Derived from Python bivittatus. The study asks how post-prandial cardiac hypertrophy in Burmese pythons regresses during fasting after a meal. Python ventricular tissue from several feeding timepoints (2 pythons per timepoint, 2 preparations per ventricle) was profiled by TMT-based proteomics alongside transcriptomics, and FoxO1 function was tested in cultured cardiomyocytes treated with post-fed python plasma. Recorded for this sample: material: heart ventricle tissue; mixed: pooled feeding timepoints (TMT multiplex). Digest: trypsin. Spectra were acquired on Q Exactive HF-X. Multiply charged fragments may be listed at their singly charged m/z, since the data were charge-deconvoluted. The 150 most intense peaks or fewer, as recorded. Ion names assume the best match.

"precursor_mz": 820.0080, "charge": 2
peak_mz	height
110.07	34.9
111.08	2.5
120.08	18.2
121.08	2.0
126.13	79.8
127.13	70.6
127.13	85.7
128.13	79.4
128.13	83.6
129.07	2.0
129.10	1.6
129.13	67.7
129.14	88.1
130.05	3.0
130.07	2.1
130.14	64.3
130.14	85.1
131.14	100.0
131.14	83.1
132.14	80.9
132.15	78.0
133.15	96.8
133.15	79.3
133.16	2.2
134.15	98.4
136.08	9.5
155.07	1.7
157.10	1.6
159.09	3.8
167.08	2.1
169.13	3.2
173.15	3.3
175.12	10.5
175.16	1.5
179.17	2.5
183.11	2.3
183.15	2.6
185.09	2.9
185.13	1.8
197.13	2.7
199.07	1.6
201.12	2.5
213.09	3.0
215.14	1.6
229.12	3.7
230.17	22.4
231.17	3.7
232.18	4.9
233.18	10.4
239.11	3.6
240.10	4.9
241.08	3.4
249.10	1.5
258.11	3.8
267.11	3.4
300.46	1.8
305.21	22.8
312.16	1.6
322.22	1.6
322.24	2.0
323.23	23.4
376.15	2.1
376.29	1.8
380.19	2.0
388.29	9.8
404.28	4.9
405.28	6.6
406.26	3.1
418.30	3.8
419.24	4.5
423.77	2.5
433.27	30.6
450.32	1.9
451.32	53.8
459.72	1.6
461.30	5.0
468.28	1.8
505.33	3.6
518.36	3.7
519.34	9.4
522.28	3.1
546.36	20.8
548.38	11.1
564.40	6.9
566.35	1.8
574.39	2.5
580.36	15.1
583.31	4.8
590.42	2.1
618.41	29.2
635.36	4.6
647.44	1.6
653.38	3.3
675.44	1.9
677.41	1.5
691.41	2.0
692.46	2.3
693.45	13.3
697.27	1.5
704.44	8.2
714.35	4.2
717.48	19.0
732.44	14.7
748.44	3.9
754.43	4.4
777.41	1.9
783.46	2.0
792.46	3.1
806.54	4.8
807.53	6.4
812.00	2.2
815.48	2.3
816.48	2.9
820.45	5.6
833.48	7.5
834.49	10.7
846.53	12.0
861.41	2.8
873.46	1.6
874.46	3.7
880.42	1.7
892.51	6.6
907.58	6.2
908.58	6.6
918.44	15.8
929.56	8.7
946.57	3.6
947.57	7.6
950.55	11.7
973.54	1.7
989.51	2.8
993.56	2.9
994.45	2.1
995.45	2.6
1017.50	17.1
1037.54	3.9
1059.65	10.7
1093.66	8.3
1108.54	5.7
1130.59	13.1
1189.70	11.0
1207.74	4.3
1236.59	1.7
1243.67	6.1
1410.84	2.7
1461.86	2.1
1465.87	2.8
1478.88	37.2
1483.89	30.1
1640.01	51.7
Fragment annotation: y1 +K(tmtpro) at 451.32 | y2 +E at 580.36 | y3 +L at 693.45 | y4 +L at 806.54 | y5 +T at 907.58 | y6 +W at 1093.66 | b1 +(tmtpro)-Q at 433.27 | b2 +L at 546.36 | b3 +W at 732.44 | b4 +T at 833.48 | b5 +L at 946.57 | b6 +L at 1059.65 | y3-H2O at 675.44 | b4-H2O at 815.48 | a1 at 405.28 | a2 at 518.36 | a3 at 704.44 | imm(W) at 159.09 | whole tag at 305.21 | tag reporter at 126.13 | tag reporter at 127.13 | tag reporter at 127.13 | tag reporter at 128.13 | tag reporter at 128.13 | tag reporter at 129.13 | tag reporter at 129.14 | tag reporter at 130.14 | tag reporter at 130.14 | tag reporter at 131.14 | tag reporter at 131.14 | tag reporter at 132.14 | tag reporter at 132.15 | tag reporter at 133.15 | tag reporter at 133.15 | tag reporter at 133.16 | tag reporter at 134.15 | y5 iso1 at 908.58
Best candidate: (tmtpro)-QLWTLLEK(tmtpro)
Match confidence: 0.99
Modified residues: a TMTpro tag on the N-terminus and a TMTpro tag on K8 | Molecular formula: C65[13C]14H129N13[15N]4O19 | Calculated mass: 1638.0002 Da | Precursor mass error: +0.8 ppm | Intensity explained: 69% | Backbone bonds with an ion: 7 of 7 | Protein: Isoamyl acetate-hydrolyzing esterase 1 homolog (IAH1, A0A9F2R996) | Cleavage: one end was not made by the enzyme